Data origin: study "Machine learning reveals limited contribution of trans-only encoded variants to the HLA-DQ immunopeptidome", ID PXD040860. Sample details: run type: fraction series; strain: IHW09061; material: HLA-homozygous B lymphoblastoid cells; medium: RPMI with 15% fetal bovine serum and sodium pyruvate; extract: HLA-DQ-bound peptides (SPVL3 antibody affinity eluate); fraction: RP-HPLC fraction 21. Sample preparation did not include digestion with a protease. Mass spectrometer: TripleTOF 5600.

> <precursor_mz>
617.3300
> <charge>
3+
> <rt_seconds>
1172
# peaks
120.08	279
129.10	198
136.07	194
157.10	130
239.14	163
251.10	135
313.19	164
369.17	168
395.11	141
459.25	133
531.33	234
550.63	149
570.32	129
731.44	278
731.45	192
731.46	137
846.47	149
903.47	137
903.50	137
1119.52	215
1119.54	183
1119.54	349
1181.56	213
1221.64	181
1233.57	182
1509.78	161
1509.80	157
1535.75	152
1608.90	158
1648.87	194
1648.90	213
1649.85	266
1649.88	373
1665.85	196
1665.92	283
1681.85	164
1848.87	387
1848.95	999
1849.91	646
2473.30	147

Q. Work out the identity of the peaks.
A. y5 = 531.33, y7 = 731.44, y8 = 846.47, y9 = 903.50, y11 = 1181.56, y14 = 1509.78, y15 = 1608.90, y16 = 1665.85, b6 = 570.32, b11 = 1119.54, y16-NH3 = 1648.87, a2 = 157.10, imm Y = 136.07, y16-NH3+i = 1649.85, y16-NH3+i = 1649.88

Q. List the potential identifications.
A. SPGVTKVDYGDISSRVGL - firm, 99%